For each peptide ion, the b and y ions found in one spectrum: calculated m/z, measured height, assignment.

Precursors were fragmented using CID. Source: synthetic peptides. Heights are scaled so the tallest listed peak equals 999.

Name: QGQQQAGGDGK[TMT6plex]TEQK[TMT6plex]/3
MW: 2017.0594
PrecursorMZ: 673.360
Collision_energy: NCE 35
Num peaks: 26
314.146 40 b(3)
367.716 50 y(4)^2+
376.276 140 y(1)
442.204 50 b(4)
504.334 170 y(2)
546.345 90 y(5)^2+
570.263 50 b(5)
574.856 859 y(6)^2+
632.369 210 y(7)^2+
633.377 250 y(3)
641.300 639 b(6)
642.828 270 b(11)^2+
660.880 370 y(8)^2+
689.391 999 y(9)^2+
693.352 20 b(12)^2+
724.909 759 y(10)^2+
734.425 150 y(4)
755.343 40 b(8)
757.873 80 b(13)^2+
788.938 270 y(11)^2+
821.903 20 b(14)^2+
852.968 260 y(12)^2+
870.370 130 b(9)
916.997 40 y(13)^2+
927.391 10 b(10)
945.508 40 y(14)^2+

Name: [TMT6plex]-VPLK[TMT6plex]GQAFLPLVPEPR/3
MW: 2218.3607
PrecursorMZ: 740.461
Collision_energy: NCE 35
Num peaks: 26
272.172 160 y(2)
329.239 130 b(1)
448.820 20 b(4)^2+
477.331 20 b(5)^2+
498.267 70 y(4)
541.360 70 b(6)^2+
576.879 100 b(7)^2+
597.336 20 y(5)
650.413 250 b(8)^2+
706.955 360 b(9)^2+
710.420 10 y(6)
755.482 40 b(10)^2+
807.472 330 y(7)
812.024 280 b(11)^2+
841.004 40 y(13)^2+
861.558 400 b(12)^2+
897.546 10 y(14)^2+
920.556 60 y(8)
946.072 999 y(15)^2+
974.605 250 b(14)^2+
1023.132 10 b(15)^2+
1067.625 60 y(9)
1138.662 40 y(10)
1299.819 10 b(8)
1323.742 20 y(12)
1412.903 60 b(9)

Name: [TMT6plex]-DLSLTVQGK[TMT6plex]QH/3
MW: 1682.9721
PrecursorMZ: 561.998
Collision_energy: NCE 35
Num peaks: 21
284.135 10 y(2)
321.200 20 y(3)^2+
345.197 30 b(1)
349.711 120 y(4)^2+
413.740 40 y(5)^2+
458.281 30 b(2)
463.274 80 y(6)^2+
513.798 40 y(7)^2+
545.313 70 b(3)
613.856 10 y(9)^2+
641.393 40 y(3)
658.397 100 b(4)
670.398 30 y(10)^2+
698.415 240 y(4)
700.929 460 b(9)^2+
759.445 170 b(5)
764.959 999 b(10)^2+
826.473 80 y(5)
858.513 100 b(6)
925.542 10 y(6)
986.572 40 b(7)

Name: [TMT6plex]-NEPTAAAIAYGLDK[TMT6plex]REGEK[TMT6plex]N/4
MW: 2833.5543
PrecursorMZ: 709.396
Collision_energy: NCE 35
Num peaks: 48
344.213 40 b(1)
440.266 999 y(7)^3+
473.256 210 b(2)
478.609 10 y(8)^3+
481.267 30 y(6)^2+
490.319 50 y(2)
516.303 10 y(9)^3+
570.308 20 b(3)
589.665 70 y(11)^3+
613.344 110 y(12)^3+
619.361 50 y(3)
651.039 240 y(13)^3+
659.896 210 y(7)^2+
671.356 190 b(4)
674.718 130 y(14)^3+
676.383 280 y(4)
677.386 100 b(15)^3+
698.397 80 y(15)^3+
717.409 20 y(8)^2+
720.400 50 b(16)^3+
722.076 40 y(16)^3+
742.393 150 b(5)
755.758 30 y(17)^3+
773.951 60 y(9)^2+
782.422 180 b(18)^3+
788.109 280 y(18)^3+
802.462 240 y(10)^2+
805.425 60 y(5)
813.430 140 b(6)
831.123 90 y(19)^3+
883.994 220 y(11)^2+
884.468 490 b(7)
901.508 80 b(19)^3+
919.512 320 y(12)^2+
937.525 30 b(14)^2+
961.526 10 y(6)
976.054 180 y(13)^2+
997.552 70 b(8)
1011.573 50 y(14)^2+
1015.575 10 b(15)^2+
1047.091 30 y(15)^2+
1068.589 40 b(9)
1082.610 20 y(16)^2+
1133.134 20 y(17)^2+
1173.129 20 b(18)^2+
1181.660 40 y(18)^2+
1246.182 10 y(19)^2+
1516.785 150 b(13)

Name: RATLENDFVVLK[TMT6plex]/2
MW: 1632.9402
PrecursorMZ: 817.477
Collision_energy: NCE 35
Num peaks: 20
329.193 10 b(3)
376.276 999 y(1)
474.233 50 b(8)^2+
475.300 460 y(6)^2+
489.360 60 y(2)
523.767 20 b(9)^2+
571.320 50 b(5)
588.428 260 y(3)
629.843 40 b(11)^2+
653.384 20 y(9)^2+
685.363 10 b(6)
687.497 10 y(4)
703.908 20 y(10)^2+
739.427 220 y(11)^2+
1046.526 669 b(9)
1145.595 30 b(10)
1258.679 529 b(11)
1305.762 20 y(9)
1406.809 10 y(10)
1477.846 529 y(11)

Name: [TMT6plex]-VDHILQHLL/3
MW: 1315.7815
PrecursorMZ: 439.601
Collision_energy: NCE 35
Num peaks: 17
245.186 70 y(2)
291.166 180 b(3)^2+
347.708 180 b(4)^2+
368.739 40 y(6)^2+
382.245 40 y(3)
404.250 40 b(5)^2+
444.266 60 b(2)
468.279 80 b(6)^2+
510.303 50 y(4)
536.809 999 b(7)^2+
581.324 280 b(3)
593.351 130 b(8)^2+
623.388 230 y(5)
694.409 10 b(4)
736.472 40 y(6)
807.493 20 b(5)
935.551 30 b(6)

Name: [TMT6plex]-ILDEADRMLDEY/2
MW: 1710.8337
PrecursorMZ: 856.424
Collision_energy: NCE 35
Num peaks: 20
343.254 90 b(1)
456.338 70 b(2)
521.790 70 b(7)^2+
571.365 450 b(3)
587.310 40 b(8)^2+
643.852 60 b(9)^2+
700.408 110 b(4)
701.366 999 b(10)^2+
765.887 250 b(11)^2+
771.445 50 b(5)
826.376 270 y(6)
886.472 280 b(6)
941.403 20 y(7)
1012.440 80 y(8)
1042.573 20 b(7)
1141.483 300 y(9)
1173.614 20 b(8)
1256.510 60 y(10)
1286.698 10 b(9)
1369.594 120 y(11)

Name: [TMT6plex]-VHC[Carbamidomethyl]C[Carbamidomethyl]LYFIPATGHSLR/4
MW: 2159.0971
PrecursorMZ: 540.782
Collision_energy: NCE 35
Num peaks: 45
175.119 20 y(1)
233.652 50 b(2)^2+
247.805 10 y(7)^3+
256.651 60 y(4)^2+
285.161 20 y(5)^2+
288.203 10 y(2)
313.668 70 b(3)^2+
317.851 20 y(9)^3+
329.239 40 b(1)
335.685 80 y(6)^2+
366.873 10 y(10)^3+
371.204 100 y(7)^2+
375.235 90 y(3)
393.683 320 b(4)^2+
419.730 529 y(8)^2+
421.228 30 y(11)^3+
450.225 440 b(5)^2+
466.298 260 b(2)
476.272 90 y(9)^2+
512.294 120 y(4)
531.757 490 b(6)^2+
549.806 20 y(10)^2+
565.610 110 y(14)^3+
569.315 190 y(5)
595.964 30 b(13)^3+
605.291 999 b(7)^2+
624.974 120 b(14)^3+
626.328 40 b(3)
631.338 190 y(11)^2+
661.833 400 b(8)^2+
662.669 140 b(15)^3+
670.363 210 y(6)
687.880 90 y(12)^2+
710.359 20 b(9)^2+
741.400 90 y(7)
745.878 40 b(10)^2+
767.895 30 y(13)^2+
786.359 10 b(4)
796.402 30 b(11)^2+
838.453 470 y(8)
899.443 20 b(5)
951.537 20 y(9)
1062.506 20 b(6)
1209.575 10 b(7)
1322.659 10 b(8)